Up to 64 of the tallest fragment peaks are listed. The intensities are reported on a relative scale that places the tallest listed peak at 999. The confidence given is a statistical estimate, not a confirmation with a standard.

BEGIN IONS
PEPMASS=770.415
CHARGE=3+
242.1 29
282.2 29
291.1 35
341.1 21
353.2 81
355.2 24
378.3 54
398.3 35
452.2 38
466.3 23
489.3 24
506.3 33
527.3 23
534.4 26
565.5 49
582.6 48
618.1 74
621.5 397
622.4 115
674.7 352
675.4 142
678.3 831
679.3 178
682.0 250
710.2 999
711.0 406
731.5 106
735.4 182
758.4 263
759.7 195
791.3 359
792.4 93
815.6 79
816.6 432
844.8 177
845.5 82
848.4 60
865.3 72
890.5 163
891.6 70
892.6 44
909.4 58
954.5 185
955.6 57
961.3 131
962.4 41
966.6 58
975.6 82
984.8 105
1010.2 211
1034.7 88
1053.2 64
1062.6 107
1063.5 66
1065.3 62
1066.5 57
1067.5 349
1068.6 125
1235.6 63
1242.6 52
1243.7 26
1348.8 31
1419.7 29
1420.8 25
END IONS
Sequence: ALGVE[+57.0215]QDLALPAIAVIGDQSSGK, possible, 55%; [+57.0215]-ALGVEQDLALPAIAVIGDQSSGK, unlikely, 15%; ALGVEQD[+57.0215]LALPAIAVIGDQSSGK, unlikely, 10%
These differ only in where the modification sits.
Neutral mass: 2308.223 Da
Fragment assignments (first sequence): 710.2: b14++, 678.3: y7, 816.6: b16++, 621.5: y13++ or y6, 791.3: y8, 674.7: b13++, 1067.5: b10, 1010.2: b20++, 759.7: b15++, 954.5: b9, 679.3: y7 M+1, 844.8: b17++, 890.5: y9, 961.3: y10, 1068.6: b10 M+1, 984.8: y19++, 792.4: y8 M+1, 1034.7: y20++, 865.3: b8-H2O, 891.6: y9 M+1, 1235.6: b12, 966.6: b19++, 955.6: b9 M+1, 378.3: y4, 1242.6: y13, 962.4: y10 M+1, 291.1: y3, 506.3: y5, 1348.8: b13, 1419.7: b14, 242.1: b3, 1243.7: y13 M+1, 1420.8: b14 M+1, 489.3: y5-NH3, 527.3: b5, 341.1: b4

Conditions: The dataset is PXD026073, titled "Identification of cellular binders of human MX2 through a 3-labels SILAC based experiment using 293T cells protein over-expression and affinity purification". Species: Homo sapiens. The protease used was trypsin. Spectra were acquired on LTQ Orbitrap Velos. Fragment m/z values are accurate only to about 0.5.